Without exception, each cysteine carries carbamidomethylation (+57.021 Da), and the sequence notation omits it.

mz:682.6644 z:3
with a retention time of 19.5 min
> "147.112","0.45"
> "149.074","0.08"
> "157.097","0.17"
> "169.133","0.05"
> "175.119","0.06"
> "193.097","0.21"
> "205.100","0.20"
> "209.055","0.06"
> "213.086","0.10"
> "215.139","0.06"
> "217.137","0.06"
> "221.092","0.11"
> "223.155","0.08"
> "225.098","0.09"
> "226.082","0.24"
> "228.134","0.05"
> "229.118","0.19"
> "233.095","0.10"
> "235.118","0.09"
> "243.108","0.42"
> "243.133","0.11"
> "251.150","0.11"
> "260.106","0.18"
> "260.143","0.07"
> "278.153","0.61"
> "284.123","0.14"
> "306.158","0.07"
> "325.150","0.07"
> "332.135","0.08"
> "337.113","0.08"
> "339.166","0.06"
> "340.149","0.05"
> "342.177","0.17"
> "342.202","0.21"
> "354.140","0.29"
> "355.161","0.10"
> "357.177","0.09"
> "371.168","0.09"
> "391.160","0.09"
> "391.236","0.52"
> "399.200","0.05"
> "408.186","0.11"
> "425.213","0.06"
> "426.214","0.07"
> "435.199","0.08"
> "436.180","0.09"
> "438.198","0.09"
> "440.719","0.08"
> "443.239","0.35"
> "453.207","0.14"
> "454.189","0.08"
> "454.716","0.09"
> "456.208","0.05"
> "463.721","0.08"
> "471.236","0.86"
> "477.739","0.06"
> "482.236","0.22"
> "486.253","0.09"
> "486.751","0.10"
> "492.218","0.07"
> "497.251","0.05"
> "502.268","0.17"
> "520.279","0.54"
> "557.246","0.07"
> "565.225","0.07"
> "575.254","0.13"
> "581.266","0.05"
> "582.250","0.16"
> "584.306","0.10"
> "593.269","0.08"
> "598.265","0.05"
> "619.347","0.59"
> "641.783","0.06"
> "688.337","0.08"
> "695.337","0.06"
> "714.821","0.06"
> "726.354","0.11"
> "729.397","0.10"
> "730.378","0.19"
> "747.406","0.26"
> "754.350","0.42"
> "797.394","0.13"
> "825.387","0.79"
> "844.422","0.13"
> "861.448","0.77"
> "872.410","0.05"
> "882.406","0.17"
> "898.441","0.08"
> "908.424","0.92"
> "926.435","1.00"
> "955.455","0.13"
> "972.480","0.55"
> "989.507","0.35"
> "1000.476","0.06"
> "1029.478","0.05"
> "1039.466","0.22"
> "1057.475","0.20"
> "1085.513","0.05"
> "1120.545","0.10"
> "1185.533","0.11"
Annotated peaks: 147.112 is y1 +K, 278.153 is y2 +M, 391.236 is y3 +L, 520.279 is y4 +E, 619.347 is y5 +V, 747.406 is y6 +Q, 861.448 is y7 +N, 989.507 is y8 +Q, 1120.545 is y9 +M, 221.092 is b2 +GY, 471.236 is b4 +IH, 754.350 is b7 +PDA, 825.387 is b8 +A, 926.435 is b9 +T, 463.721 is b9 2+, 1057.475 is b10 +M, 1185.533 is b11 +Q, 593.269 is b11 2+, 260.143 is y2-H2O, 502.268 is y4-H2O, 729.397 is y6-H2O, 730.378 is y6-NH3, 844.422 is y7-NH3, 972.480 is y8-NH3, 486.253 is y8-H2O 2+, 908.424 is b9-H2O, 454.716 is b9-H2O 2+, 1039.466 is b10-H2O, 641.783 is b12-NH3 2+, 193.097 is a2, 443.239 is a4, 726.354 is a7, 797.394 is a8, 898.441 is a9, 1029.478 is a10, 205.100 is internal TM-CO, 213.086 is internal PD, 215.139 is internal EL-CO, 223.155 is internal IH-CO, 228.134 is internal QV, 229.118 is internal VE, 233.095 is internal TM, 235.118 is internal HP, 243.108 is internal QN, 243.133 is internal EL, 251.150 is internal IH, 260.106 is internal MQ, 284.123 is internal PDA, 339.166 is internal QVE-H2O, 342.177 is internal NQV, 342.202 is internal VEL, 355.161 is internal PDAA, 357.177 is internal QVE, 371.168 is internal QNQ, 456.208 is internal PDAAT, 486.751 is y8-H2O 2+ M+1
Proposed sequence: GYIHPDAATMQNQVELMK, 0.99
PTMs: none
Chemical formula: C88H140N24O28S2
Calculated monoisotopic mass: 2044.9710 Da
Precursor error: +0.2 ppm
Share of listed intensity explained: 77%
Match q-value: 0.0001
Protein: Extracellular solute-binding protein family 1 (Cst_c26520, L7VS50)
Protein positions: 277-294
Species: Thermoclostridium stercorarium
Measured neutral mass: 2044.971 Da
Order not fixed by the main ion series: G1-Y2, I3-H4, P5-A7

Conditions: Experimental condition: organism: SEM1b microbial consortium (Ruminiclostridium thermocellum, Coprothermobacter proteolyticus, Methanothermobacter thermautotrophicus and others); material: cells from culture; medium: spruce cellulose medium; time: 18 h. Peptides were produced with trypsin as the protease. Data were collected with HCD fragmentation on Q Exactive.